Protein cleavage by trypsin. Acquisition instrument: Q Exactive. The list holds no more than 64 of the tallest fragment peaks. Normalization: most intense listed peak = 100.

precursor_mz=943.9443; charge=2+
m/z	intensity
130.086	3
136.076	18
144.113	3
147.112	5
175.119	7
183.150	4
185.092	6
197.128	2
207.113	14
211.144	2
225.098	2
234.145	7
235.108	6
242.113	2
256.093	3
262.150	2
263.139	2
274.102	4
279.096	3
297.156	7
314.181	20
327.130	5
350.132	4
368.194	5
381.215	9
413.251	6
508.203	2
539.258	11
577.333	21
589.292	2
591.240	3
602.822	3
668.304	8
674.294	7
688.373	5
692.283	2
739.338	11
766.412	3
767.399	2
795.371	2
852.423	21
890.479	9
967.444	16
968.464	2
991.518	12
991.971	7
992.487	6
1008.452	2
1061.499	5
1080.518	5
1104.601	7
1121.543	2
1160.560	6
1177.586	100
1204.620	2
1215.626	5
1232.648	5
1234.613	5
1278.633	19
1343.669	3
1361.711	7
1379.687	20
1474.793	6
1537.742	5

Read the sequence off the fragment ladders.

Taking the precursor at m/z 943.9443 with its charge of 2+, we get a neutral mass of 1885.874 Da.

y-ion ladder, read starting at the C-terminus, from H2O plus a proton (19.018):
y1 175.119: +156.101 = R
y2 262.150: +87.031 = S
y4 539.258: +277.108 = possibly N + Y
y5 668.304: +129.046 = E
y6 739.338: +71.034 = A
y7 852.423: +113.085 = L/I
y8 967.444: +115.021 = D
y9 1080.518: +113.074 = L/I
y10 1177.586: +97.068 = P
y11 1278.633: +101.047 = T
y12 1379.687: +101.054 = T
y14 1537.742: +158.055 = possibly A + S, or G + T
From the final y ion to the full peptide (MH+): 349.14 = possibly W + Y

b series, N-terminal end first, starting from the mass of a proton (1.007):
b2 235.108: +234.101 = possibly A + Y, or F + S, or H + P
b3 350.132: +115.024 = D
b5 508.203: +158.071 = possibly A + S, or G + T

Sequence with mass gaps: [234.101]D[158.071]TTPLDLAE[277.108]SR. Read L as L or I.

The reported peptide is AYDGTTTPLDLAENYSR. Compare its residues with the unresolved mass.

Gap 234.101 -> AY (234.100)
Gap 158.071 -> GT (158.069)
Gap 277.108 -> NY (277.106)
Total: 1885.869 Da calculated, 1885.874 Da from the precursor.

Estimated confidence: 99%
Fragment assignments: 175.119 = y1 +R; 262.150 = y2 +S; 539.258 = y4 +NY; 668.304 = y5 +E; 739.338 = y6 +A; 852.423 = y7 +L; 967.444 = y8 +D; 1080.518 = y9 +L; 1177.586 = y10 +P; 589.292 = y10++; 1278.633 = y11 +T; 1379.687 = y12 +T; 1537.742 = y14 +GT; 235.108 = b2 +AY; 350.132 = b3 +D; 508.203 = b5 +GT; 1160.560 = y10-NH3; 591.240 = b6-H2O; 692.283 = b7-H2O; 207.113 = a2; 183.150 = internal-PL-CO; 211.144 = internal-PL; 256.093 = internal-DGT-H2O; 274.102 = internal-DGT; 279.096 = internal-YD; 136.076 = imm Y